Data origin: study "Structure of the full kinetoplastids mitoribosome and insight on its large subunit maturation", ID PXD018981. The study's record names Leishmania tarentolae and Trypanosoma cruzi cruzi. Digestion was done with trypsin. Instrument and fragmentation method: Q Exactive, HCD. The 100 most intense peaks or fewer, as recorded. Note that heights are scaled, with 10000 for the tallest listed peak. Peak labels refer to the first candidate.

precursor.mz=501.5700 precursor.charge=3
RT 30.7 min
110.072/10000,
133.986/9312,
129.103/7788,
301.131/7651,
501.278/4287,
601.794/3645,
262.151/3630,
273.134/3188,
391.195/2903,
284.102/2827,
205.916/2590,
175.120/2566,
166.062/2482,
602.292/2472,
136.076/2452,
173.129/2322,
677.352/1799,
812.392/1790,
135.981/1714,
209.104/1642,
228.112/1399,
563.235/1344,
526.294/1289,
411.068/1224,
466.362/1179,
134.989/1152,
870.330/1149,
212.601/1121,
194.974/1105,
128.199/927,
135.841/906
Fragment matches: 175.120 y1; 262.151 y2; 391.195 y3; 601.794 y11++; 301.131 b2; 273.134 a2; 110.072 imm(H); 136.076 imm(Y); 602.292 y11++ M+1
ID: YHGPERTVGDESR [fairly confident]
Modifications: none | Calculated mass: 1501.6910 Da | Mass error: -1.9 ppm | Backbone bonds with an ion: 4 of 12 | Precursor neutral mass: 1501.688 Da | Order not fixed by the main ion series: Y1-H2, G3-D10